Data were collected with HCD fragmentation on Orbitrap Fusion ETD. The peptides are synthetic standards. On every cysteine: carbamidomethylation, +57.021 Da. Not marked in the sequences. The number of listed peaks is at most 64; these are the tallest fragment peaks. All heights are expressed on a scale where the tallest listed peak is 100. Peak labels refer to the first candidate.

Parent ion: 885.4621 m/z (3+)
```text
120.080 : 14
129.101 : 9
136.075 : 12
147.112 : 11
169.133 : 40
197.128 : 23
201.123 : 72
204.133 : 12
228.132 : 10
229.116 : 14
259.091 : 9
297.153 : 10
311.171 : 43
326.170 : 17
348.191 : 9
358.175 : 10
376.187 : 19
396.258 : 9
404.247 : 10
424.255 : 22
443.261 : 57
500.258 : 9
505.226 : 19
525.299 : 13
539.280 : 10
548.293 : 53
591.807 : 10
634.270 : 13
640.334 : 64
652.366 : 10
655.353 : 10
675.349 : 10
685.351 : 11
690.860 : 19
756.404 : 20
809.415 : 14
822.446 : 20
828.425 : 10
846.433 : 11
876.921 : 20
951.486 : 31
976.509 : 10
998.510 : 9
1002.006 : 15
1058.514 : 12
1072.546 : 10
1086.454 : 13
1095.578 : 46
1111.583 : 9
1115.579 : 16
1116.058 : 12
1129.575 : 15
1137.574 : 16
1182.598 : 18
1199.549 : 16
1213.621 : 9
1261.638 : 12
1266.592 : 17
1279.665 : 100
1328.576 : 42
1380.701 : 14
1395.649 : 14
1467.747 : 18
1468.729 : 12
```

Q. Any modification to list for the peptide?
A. The answer is no.

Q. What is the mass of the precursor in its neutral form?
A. A neutral mass of 2653.364 Da follows from (m/z − 1.00728) × 3.

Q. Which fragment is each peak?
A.
147.112 → y1 +K
204.133 → y2 +G
404.247 → y4 +SL
655.353 → y6 +NH
756.404 → y7 +T
998.510 → y9 +LE
1095.578 → y10 +P
548.293 → y10++
1182.598 → y11 +S
591.807 → y11++
1279.665 → y12 +P
640.334 → y12++
1380.701 → y13 +T
690.860 → y13++
1467.747 → y14 +S
951.486 → y18++
1002.006 → y19++ +T
1115.579 → y21++ +NL
1213.621 → y23++ +PV
809.415 → y23+++
229.116 → b2 +DL
326.170 → b3 +P
539.280 → b5 +VN
652.366 → b6 +L
129.101 → y1-H2O
1261.638 → y12-H2O
822.446 → b8-H2O
201.123 → a2
169.133 → int(PV-CO)
197.128 → int(PV)
228.132 → int(NL)
311.171 → int(PVN)
348.191 → int(FSL)
424.255 → int(LPVN)
525.299 → int(PVNLT)
120.080 → imm F
1468.729 → y14 13C

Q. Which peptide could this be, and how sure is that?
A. DLPVNLTSFSLSTPSPLETNHSLGK
Match confidence: confident, 99%